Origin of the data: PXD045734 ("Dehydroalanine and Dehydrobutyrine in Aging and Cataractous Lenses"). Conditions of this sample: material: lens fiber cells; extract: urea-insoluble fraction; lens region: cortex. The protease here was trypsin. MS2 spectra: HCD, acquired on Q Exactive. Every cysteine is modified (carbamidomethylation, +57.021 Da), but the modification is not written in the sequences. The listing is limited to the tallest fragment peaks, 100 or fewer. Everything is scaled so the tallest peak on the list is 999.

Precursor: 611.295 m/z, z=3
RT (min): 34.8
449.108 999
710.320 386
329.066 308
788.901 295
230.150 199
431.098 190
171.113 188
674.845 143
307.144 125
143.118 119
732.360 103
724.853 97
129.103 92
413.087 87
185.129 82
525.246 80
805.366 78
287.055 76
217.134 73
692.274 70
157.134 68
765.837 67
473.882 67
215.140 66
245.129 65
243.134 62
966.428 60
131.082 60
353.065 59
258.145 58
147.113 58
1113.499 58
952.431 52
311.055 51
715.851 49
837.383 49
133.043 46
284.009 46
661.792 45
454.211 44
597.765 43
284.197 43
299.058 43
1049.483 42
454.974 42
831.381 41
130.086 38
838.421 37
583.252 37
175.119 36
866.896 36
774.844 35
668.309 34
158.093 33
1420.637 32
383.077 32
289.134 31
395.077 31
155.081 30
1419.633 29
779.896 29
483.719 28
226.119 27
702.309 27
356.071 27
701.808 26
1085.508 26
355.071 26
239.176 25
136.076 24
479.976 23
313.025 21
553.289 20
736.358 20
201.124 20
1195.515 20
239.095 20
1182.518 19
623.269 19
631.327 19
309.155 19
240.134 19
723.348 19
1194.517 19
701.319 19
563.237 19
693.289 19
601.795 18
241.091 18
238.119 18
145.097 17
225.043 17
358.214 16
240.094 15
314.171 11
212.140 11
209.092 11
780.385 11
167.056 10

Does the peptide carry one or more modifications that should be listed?
Negative.

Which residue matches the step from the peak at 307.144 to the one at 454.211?
The two peaks differ by 147.067; this matches phenylalanine (F), residue mass 147.068.

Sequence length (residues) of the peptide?
Peptide length = 16 residues.

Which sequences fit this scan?
VAIEPGAPRENDEFCK 99%

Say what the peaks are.
129.103 y1-H2O, 130.086 y1-NH3, 133.043 imm. C(cam), 143.118 a2, 147.113 y1, 171.113 b2, 226.119 internal-PGA, 284.197 b3, 289.134 y2-H2O, 307.144 y2, 314.171 internal-AIE, 454.211 y3, 583.252 y4, 597.765 y9²⁺, 661.792 y11²⁺, 701.319 y12-H2O²⁺, 701.808 y12-NH3²⁺, 702.309 y12-NH3²⁺ isotope, 710.320 y12²⁺, 765.837 y13-H2O²⁺, 774.844 y13²⁺, 831.381 y14²⁺, 866.896 y15²⁺, 1194.517 y9, 1195.515 y9 isotope, 1419.633 y12, 1420.637 y12 isotope

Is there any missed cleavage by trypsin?
1 in total, after R9.

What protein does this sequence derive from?
Sorbitol dehydrogenase (SORD, Q00796), residues 92 to 107.